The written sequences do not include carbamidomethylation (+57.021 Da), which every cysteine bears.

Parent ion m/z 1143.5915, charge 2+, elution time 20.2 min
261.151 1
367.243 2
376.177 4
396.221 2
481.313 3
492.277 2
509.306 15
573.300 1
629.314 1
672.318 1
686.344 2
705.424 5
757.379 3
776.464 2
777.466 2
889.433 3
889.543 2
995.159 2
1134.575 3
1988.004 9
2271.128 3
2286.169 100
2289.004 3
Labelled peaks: y3 (261.151) | y4 (376.177) | b4 (396.221) | a5 (481.313) | b5-NH3 (492.277) | b5 (509.306) | y7 (629.314) | y8 (686.344) | b7 (705.424) | y9 (757.379) | b8 (776.464) | y18^2+ (889.433) | b9 (889.543) | parent-H2O^2+ (1134.575) | y20 (1988.004) | parent (2286.169)
What it could be: {"LGQPIPVAIQADYYAGGPVN(deam)GGK": "98%"}
Molecular formula: C104H160N26O32; Monoisotopic mass: 2285.1692 Da; Mass error: -0.3 ppm; Intensity explained: 92%; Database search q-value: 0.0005; Protein match: Alpha-2-macroglobulin domain protein (Amuc_1565, B2ULJ9); Organism: Akkermansia muciniphila; Measured neutral mass: 2285.168 Da; Order taken from the database: L1-Q3, P6-V7, Q10-Y14, G17-V19, G21-K23

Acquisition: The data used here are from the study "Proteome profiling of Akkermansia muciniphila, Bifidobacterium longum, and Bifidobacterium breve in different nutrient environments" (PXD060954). organism=Akkermansia muciniphila ATCC BAA-835. The proteins had been digested by trypsin. The mass spectrometer used for acquisition was timsTOF Pro.